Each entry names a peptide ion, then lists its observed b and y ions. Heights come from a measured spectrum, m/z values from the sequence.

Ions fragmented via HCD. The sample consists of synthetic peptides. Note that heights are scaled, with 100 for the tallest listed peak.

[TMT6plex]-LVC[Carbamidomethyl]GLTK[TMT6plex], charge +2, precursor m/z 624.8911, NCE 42
343.254 [100.0] = b1+, 376.276 [43.0] = y1+, 442.323 [34.0] = b2+, 477.323 [34.0] = y2+, 590.407 [7.0] = y3+
602.353 [13.0] = b3+, 647.429 [21.0] = y4+, 659.375 [18.0] = b4+, 772.459 [11.0] = b5+, 807.460 [22.0] = y5+
873.507 [4.0] = b6+, 906.528 [14.0] = y6+

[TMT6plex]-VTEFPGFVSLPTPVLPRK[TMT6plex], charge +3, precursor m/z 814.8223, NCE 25
315.218 [5.0] = y3++, 329.239 [15.0] = b1+, 430.286 [5.0] = b2+, 469.821 [8.0] = y6++, 559.329 [18.0] = b3+
568.871 [72.0] = y8++, 625.413 [6.0] = y9++, 668.929 [13.0] = y10++, 706.397 [44.0] = b4+, 718.464 [7.0] = y11++
860.472 [16.0] = b6+, 869.035 [47.0] = y14++, 938.635 [18.0] = y6+, 942.569 [30.0] = y15++, 1007.090 [7.0] = y16++
1007.540 [22.0] = b7+, 1039.682 [7.0] = y7+, 1057.614 [23.0] = y17++, 1106.608 [9.0] = b8+, 1136.735 [100.0] = y8+
1193.640 [12.0] = b9+, 1249.819 [5.0] = y9+, 1306.724 [23.0] = b10+, 1336.851 [8.0] = y10+

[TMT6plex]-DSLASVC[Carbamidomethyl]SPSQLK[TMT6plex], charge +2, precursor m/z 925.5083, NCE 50
345.197 [100.0] = b1+, 376.276 [27.0] = y1+, 432.229 [92.0] = b2+, 489.360 [10.0] = y2+, 545.313 [52.0] = b3+
616.350 [37.0] = b4+, 703.382 [21.0] = b5+, 801.503 [3.0] = y5+, 802.451 [3.0] = b6+, 888.535 [1.0] = y6+
962.481 [1.0] = b7+

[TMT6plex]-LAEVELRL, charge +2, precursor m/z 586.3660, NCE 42
132.102 [7.0] = y1+, 288.203 [78.0] = y2+, 343.254 [38.0] = b1+, 401.287 [60.0] = y3+, 414.291 [28.0] = b2+
520.819 [6.0] = b7++, 530.330 [100.0] = y4+, 543.334 [91.0] = b3+, 629.398 [14.0] = y5+, 642.402 [45.0] = b4+
758.441 [4.0] = y6+, 771.445 [62.0] = b5+, 829.478 [20.0] = y7+, 884.529 [10.0] = b6+

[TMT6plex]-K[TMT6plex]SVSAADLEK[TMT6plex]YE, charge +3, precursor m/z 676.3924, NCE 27
148.060 [1.0] = y1+, 294.218 [5.0] = b1++, 311.124 [4.0] = y2+, 337.734 [8.0] = b2++, 387.268 [27.0] = b3++
399.216 [1.0] = y4++, 430.784 [18.0] = b4++, 455.758 [1.0] = y5++, 466.302 [24.0] = b5++, 501.821 [26.0] = b6++
559.335 [100.0] = b7++, 587.428 [1.0] = b1+, 615.877 [31.0] = b8++, 668.382 [24.0] = y3+, 680.398 [33.0] = b9++
773.529 [1.0] = b3+, 797.424 [20.0] = y4+, 859.027 [4.0] = b10++, 860.561 [2.0] = b4+, 910.508 [24.0] = y5+
931.598 [2.0] = b5+, 1025.535 [10.0] = y6+, 1096.572 [6.0] = y7+, 1117.662 [3.0] = b7+, 1167.609 [5.0] = y8+
1230.746 [1.0] = b8+, 1254.641 [9.0] = y9+, 1440.742 [2.0] = y11+

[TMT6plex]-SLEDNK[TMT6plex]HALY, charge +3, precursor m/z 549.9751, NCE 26
182.081 [2.4] = y1+, 295.165 [4.8] = y2+, 487.785 [11.9] = y6++, 503.261 [9.5] = y4+, 545.298 [7.1] = y7++
559.329 [14.3] = b3+, 573.332 [100.0] = b6++, 641.861 [45.2] = b7++, 674.356 [21.4] = b4+, 677.380 [23.8] = b8++
788.399 [2.4] = b5+

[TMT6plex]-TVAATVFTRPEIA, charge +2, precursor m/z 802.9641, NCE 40
203.139 [6.0] = y2+, 331.218 [100.0] = b1+, 332.182 [2.0] = y3+, 429.234 [24.0] = y4+, 430.286 [53.0] = b2+
501.323 [53.0] = b3+, 572.361 [45.0] = b4+, 585.336 [8.0] = y5+, 588.325 [1.0] = y11++, 588.851 [15.0] = b9++
637.377 [2.0] = b10++, 673.408 [60.0] = b5+, 686.383 [8.0] = y6+, 701.898 [17.0] = b11++, 758.440 [2.0] = b12++
772.477 [33.0] = b6+, 833.452 [10.0] = y7+, 919.545 [15.0] = b7+, 932.520 [10.0] = y8+, 1020.593 [7.0] = b8+
1033.568 [12.0] = y9+, 1104.605 [18.0] = y10+, 1175.642 [25.0] = y11+, 1274.710 [21.0] = y12+, 1402.789 [2.0] = b11+

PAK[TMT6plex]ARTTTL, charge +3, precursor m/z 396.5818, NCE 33
132.102 [31.0] = y1+, 169.097 [9.0] = b2+, 233.150 [8.0] = y2+, 263.681 [9.0] = b3++, 377.250 [8.0] = b5++
427.774 [7.0] = b6++, 478.298 [28.0] = b7++, 510.324 [41.0] = y7++, 528.822 [29.0] = b8++, 545.843 [100.0] = y8++
662.383 [16.0] = y6+

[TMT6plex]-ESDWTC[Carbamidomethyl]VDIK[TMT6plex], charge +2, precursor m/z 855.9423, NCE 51
359.213 [37.0] = b1+, 376.276 [20.0] = y1+, 446.245 [18.0] = b2+, 489.360 [14.0] = y2+, 561.272 [100.0] = b3+
604.387 [2.0] = y3+, 747.351 [8.0] = b4+, 848.399 [3.0] = b5+

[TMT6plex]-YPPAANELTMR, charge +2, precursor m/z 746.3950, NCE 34
175.119 [12.0] = y1+, 306.159 [2.0] = y2+, 393.234 [86.0] = b1+, 490.286 [4.0] = b2+, 501.755 [13.0] = y9++
520.291 [9.0] = y4+, 550.282 [52.0] = y10++, 658.376 [4.0] = b4+, 729.413 [4.0] = b5+, 834.414 [5.0] = y7+
843.456 [3.0] = b6+, 905.451 [6.0] = y8+, 972.499 [6.0] = b7+, 1002.504 [22.0] = y9+, 1085.583 [2.0] = b8+
1099.556 [100.0] = y10+, 1186.631 [2.0] = b9+